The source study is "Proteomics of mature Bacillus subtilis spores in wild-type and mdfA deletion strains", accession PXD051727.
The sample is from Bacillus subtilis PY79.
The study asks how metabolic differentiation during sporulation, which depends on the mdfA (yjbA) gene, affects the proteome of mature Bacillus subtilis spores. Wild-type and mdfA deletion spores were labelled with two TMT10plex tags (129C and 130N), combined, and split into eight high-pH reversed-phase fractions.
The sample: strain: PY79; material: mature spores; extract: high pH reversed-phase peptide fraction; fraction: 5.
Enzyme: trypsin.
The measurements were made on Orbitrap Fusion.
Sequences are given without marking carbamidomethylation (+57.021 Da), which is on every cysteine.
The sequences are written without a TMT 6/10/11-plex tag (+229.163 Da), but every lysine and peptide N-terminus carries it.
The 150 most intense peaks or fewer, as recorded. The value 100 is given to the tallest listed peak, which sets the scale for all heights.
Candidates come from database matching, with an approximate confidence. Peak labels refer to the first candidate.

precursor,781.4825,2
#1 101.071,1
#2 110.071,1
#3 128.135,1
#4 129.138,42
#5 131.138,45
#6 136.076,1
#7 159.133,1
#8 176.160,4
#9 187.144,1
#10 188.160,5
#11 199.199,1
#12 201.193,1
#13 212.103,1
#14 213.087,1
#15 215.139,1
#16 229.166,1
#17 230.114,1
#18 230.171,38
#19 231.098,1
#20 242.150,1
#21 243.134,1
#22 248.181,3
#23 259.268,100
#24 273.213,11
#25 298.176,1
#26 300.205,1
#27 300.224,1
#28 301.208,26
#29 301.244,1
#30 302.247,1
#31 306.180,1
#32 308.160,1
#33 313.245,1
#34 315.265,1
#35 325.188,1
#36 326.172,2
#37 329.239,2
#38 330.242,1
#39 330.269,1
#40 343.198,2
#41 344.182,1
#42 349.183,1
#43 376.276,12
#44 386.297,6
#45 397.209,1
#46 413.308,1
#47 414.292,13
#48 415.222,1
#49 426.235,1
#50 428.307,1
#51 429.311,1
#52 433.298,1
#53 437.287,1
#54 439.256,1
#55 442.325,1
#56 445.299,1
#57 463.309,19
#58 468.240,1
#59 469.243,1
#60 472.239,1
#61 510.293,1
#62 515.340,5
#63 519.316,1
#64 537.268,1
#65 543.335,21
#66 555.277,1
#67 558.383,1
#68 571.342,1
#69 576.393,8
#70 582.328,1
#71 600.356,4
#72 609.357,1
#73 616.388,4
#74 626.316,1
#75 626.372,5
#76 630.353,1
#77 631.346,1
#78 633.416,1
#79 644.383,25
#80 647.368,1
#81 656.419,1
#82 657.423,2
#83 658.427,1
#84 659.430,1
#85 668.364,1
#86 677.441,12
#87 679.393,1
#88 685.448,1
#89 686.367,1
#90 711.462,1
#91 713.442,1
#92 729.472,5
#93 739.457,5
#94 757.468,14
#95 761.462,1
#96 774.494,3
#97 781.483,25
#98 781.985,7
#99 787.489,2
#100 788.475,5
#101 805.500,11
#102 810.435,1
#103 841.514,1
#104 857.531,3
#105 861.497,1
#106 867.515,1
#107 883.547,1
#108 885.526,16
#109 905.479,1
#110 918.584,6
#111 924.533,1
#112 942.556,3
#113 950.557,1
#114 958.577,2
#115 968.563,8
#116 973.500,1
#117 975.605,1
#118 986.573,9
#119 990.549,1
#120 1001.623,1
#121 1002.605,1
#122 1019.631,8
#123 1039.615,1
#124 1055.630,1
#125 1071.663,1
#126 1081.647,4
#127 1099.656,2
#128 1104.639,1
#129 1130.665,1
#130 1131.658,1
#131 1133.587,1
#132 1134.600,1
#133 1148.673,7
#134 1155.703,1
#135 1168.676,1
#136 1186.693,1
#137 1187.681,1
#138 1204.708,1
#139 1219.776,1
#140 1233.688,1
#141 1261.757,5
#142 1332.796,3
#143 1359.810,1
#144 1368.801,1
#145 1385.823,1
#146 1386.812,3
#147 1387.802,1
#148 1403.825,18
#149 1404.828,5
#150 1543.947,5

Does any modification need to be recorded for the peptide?
Modifications to report: none.

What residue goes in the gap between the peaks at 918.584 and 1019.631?
Spacing 101.047 -> threonine (T), residue mass 101.048.

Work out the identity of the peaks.
ion	m/z
y1 +K	376.276
y2 +S	463.309
y3 +I	576.393
y4 +T	677.441
y5 +Q	805.500
y6 +I	918.584
y7 +T	1019.631
y8 +E	1148.673
y9 +I	1261.757
b1 +A	301.208
b2 +I	414.292
b3 +E	543.335
b4 +T	644.383
b5 +I	757.468
b6 +Q	885.526
b7 +T	986.573
b8 +I	1099.656
b9 +S	1186.693
y2-H2O	445.299
y3-H2O	558.383
y4-H2O	659.430
y5-H2O	787.489
y5-NH3	788.475
y7-H2O	1001.623
y7-NH3	1002.605
y8-H2O	1130.665
b4-H2O	626.372
b5-H2O	739.457
b6-H2O	867.515
b7-H2O	968.563
b8-H2O	1081.647
b9-H2O	1168.676
a1	273.213
a2	386.297
a3	515.340
a4	616.388
a5	729.472
a6	857.531
a7	958.577
a8	1071.663
p^2	781.483
internal TI-CO	187.144
internal QT-H2O	212.103
internal ET-H2O	213.087
internal TI	215.139
internal QT	230.114
internal ET	231.098
internal IQ	242.150
internal IE	243.134
internal TIQ-H2O	325.188
internal IET-H2O	326.172
internal TIQ	343.198
internal IET	344.182
internal ETIQ	472.239
immonium Q	101.071
whole tag	230.171
reporter	128.135
reporter	129.138
reporter	131.138
p^2 13C	781.985

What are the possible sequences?
AIETIQTISK
Probability correct: 99%